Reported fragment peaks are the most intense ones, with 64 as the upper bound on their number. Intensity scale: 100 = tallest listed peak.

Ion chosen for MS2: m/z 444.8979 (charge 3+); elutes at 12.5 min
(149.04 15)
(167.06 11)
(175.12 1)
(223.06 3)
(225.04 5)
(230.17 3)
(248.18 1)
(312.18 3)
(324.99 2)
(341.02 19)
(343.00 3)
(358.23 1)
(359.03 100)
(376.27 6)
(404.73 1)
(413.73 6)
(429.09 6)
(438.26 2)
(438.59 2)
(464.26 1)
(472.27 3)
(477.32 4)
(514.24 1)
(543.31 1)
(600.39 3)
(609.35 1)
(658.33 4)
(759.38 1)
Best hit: [+229.1629]-EVTM[+15.9949]ISDHR (fairly high)
Formula: C52[13C]4H94N15[15N]O19S; Calculated monoisotopic mass: 1331.6706 Da; Cleavages seen: 3 of 8; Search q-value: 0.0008
Interpreted peaks: y2 (312.18); whole tag (230.17); y1 (175.12); y4 (514.24)

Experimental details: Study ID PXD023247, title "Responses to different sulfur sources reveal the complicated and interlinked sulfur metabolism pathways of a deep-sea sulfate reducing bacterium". Species of origin: Oceanidesulfovibrio marinus. Recorded for this sample: run type: fraction series; strain: CS1; material: cells. Digest: trypsin. Recorded with HCD fragmentation (instrument: Q Exactive Plus).